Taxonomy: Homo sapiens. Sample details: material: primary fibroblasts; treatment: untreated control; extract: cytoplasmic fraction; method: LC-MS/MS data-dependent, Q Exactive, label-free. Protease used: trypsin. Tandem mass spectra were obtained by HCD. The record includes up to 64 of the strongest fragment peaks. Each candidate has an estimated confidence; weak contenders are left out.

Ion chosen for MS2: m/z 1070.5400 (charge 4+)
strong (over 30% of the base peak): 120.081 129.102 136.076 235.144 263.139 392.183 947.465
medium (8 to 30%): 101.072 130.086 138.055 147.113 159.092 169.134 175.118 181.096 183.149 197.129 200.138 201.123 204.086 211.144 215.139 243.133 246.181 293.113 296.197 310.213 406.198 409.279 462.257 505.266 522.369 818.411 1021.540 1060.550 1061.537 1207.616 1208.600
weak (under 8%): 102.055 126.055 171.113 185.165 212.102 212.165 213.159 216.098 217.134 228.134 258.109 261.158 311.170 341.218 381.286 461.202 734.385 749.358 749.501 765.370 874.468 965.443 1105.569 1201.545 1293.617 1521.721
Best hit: VYEILPTFDVLHFKSEGYN[Deamidated]DLSLYNLFLEENISEVK - 0.45 / VYEILPTFDVLHFKSEGYNDLSLYN[Deamidated]LFLEENISEVK - 0.35 / VYEILPTFDVLHFKSEGYNDLSLYNLFLEENISEVK at M+1 - 0.05
From protein: Pannexin-1 (PANX1, Q96RD7); Residues: 308-343; Organism: Homo sapiens
Ion assignments (first sequence): {"y1 +K": 147.113, "y2 +V": 246.181, "y4 +SE": 462.257, "y8": 947.465, "y9 +L": 1060.550, "y10 +F": 1207.616, "b2 +VY": 263.139, "b3 +E": 392.183, "b4 +I": 505.266, "y1-18": 129.102, "y1-17": 130.086, "b18-17^2": 1061.537, "a2": 235.144, "internal LP-28": 183.149, "internal VL-28": 185.165, "internal NL-28": 200.138, "internal LS": 201.123, "internal LP": 211.144, "internal VL": 213.159, "internal EI-28": 215.139, "internal NL": 228.134, "internal EI": 243.133, "internal LF": 261.158, "internal YE": 293.113, "internal YEI": 406.198, "internal PTFD": 461.202, "immonium E": 102.055, "immonium F": 120.081, "immonium Y": 136.076}